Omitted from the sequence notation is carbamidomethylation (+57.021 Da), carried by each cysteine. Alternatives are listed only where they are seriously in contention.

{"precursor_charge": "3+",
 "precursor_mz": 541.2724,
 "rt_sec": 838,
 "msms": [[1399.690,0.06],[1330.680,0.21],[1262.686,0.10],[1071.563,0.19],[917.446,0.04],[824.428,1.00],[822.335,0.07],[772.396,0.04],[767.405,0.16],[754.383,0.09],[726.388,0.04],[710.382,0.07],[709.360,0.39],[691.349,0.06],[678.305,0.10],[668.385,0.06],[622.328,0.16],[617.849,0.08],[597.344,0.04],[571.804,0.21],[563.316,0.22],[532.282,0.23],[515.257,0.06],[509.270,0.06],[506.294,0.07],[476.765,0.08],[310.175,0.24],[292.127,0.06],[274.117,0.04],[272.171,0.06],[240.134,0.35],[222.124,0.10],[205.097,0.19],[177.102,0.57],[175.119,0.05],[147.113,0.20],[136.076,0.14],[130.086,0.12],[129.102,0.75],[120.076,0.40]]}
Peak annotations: y1 +R 175.119, y2 +P 272.171, y10 1071.563, y11++ +A 571.804, y12++ +T 622.328, y13 +S 1330.680, y14++ +S 709.360, b2 +GF 205.097, b3 +S 292.127, y5-NH3 597.344, y6-NH3 668.385, y14-H2O 1399.690, b3-H2O 274.117, a2 177.102
Best hit: GFSSTASNNAASVRPR
Confidence: 90%
Alternatives: none
Calculated mass: 1620.7968 Da
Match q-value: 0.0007

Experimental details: Source organism: Sordaria macrospora. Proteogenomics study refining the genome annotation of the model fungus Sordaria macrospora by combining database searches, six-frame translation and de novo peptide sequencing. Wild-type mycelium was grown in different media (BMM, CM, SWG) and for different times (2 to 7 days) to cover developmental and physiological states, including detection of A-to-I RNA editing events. Sample details: strain: R19027 (wild type); genotype: wild type; genome: PRJNA391581; material: mycelium; time: 7 days; medium: BMM liquid medium; method: trypsin digestion, pH 8. The enzyme used for digestion was trypsin.